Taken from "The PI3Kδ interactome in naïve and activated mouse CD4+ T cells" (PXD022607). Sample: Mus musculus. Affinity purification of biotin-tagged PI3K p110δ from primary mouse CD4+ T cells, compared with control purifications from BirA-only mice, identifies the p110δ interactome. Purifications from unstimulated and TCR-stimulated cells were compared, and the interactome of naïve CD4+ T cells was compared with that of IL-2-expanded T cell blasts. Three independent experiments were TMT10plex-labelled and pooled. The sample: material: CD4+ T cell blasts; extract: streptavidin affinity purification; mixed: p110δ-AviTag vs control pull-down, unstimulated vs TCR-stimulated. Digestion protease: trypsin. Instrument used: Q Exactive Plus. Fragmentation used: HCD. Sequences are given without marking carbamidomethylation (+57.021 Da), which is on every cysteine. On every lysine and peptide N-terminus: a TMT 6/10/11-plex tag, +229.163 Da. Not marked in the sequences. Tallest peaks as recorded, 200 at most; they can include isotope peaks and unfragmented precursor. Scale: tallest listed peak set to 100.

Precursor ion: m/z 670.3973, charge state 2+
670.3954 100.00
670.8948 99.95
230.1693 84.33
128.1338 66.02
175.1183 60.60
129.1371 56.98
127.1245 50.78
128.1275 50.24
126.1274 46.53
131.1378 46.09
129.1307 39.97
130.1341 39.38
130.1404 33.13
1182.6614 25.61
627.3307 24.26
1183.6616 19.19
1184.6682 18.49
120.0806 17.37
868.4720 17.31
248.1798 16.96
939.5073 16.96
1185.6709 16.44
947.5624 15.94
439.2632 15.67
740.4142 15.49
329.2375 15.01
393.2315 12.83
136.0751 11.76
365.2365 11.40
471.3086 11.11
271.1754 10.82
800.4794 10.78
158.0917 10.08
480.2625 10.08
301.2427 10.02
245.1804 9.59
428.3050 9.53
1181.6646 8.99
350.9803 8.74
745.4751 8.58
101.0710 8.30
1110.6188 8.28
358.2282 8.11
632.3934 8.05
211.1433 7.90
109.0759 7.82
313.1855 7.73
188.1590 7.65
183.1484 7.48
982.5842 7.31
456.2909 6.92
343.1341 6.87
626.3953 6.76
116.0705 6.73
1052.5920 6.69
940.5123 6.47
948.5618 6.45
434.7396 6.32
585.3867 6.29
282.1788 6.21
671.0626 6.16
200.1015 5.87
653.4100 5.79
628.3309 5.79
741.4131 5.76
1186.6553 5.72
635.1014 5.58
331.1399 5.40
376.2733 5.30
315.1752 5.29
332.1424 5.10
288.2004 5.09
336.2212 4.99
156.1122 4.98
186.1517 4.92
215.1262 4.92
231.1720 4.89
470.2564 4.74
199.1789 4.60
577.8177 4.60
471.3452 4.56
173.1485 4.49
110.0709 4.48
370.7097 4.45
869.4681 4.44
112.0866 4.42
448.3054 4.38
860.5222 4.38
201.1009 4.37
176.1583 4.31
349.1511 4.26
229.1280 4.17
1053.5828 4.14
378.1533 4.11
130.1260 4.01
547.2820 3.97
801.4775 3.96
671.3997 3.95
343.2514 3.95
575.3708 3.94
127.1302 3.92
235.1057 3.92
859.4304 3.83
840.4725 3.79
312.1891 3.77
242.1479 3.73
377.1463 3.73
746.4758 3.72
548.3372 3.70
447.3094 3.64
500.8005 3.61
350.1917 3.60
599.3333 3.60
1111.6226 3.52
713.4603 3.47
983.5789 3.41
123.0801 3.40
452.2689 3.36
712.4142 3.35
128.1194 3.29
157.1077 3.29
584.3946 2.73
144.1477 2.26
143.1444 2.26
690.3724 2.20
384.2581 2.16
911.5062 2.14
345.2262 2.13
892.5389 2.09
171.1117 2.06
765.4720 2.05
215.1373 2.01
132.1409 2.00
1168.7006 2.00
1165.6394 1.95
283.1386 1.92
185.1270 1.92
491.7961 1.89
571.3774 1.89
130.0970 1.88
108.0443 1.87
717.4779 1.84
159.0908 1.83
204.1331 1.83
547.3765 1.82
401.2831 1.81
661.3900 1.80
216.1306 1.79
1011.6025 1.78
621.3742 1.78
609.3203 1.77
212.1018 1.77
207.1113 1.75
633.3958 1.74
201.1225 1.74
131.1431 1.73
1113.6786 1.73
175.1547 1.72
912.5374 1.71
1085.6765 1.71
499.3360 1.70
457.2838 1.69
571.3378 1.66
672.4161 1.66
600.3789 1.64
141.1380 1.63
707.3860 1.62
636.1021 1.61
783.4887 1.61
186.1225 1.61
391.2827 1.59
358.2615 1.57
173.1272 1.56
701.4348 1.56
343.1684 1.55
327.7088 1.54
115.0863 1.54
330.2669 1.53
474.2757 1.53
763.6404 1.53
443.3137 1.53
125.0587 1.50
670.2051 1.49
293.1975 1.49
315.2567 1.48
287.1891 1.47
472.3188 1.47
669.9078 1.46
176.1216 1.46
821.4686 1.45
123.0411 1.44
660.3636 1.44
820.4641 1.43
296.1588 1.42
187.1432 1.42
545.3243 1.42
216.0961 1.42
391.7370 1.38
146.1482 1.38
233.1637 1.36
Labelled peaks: 175.1183 is y1 +R, 288.2004 is y2 +I, 401.2831 is y3 +L, 472.3188 is y4 +A, 600.3789 is y5 +Q, 713.4603 is y6 +I, 860.5222 is y7 +F, 947.5624 is y8 +S, 393.2315 is b1 +Y, 480.2625 is b2 +S, 627.3307 is b3 +F, 740.4142 is b4 +I, 868.4720 is b5 +Q, 939.5073 is b6 +A, 1052.5920 is b7 +L, 157.1077 is y1-H2O, 158.0917 is y1-NH3, 271.1754 is y2-NH3, 384.2581 is y3-NH3, 609.3203 is b3-H2O, 365.2365 is a1, 452.2689 is a2, 599.3333 is a3, 712.4142 is a4, 840.4725 is a5, 661.3900 is precursor-H2O++, 670.3954 is precursor++, 313.1855 is internal IQA, 101.0710 is Imm-Q, 112.0866 is Imm-R-NH3, 120.0806 is Imm-F, 136.0751 is Imm-Y, 230.1693 is tag ion, 126.1274 is reporter, 127.1245 is reporter, 127.1302 is reporter, 128.1275 is reporter, 128.1338 is reporter, 129.1307 is reporter, 129.1371 is reporter, 130.1341 is reporter, 130.1404 is reporter, 131.1378 is reporter, 131.1431 is reporter, 132.1409 is reporter iso1, 176.1216 is y1 iso1, 231.1720 is tag ion iso1, 628.3309 is b3 iso1, 670.8948 is precursor++ iso1, 671.3997 is precursor++ iso2, 741.4131 is b4 iso1, 869.4681 is b5 iso1, 940.5123 is b6 iso1, 948.5618 is y8 iso1
Match: YSFIQALIR (confidence 0.99)
Monoisotopic mass: 1338.7863 Da; Precursor mass error: -4.6 ppm; Matched intensity: 63%; Backbone bonds with an ion: 8 of 8; Organism: Mus musculus; Stretches of unproven order: none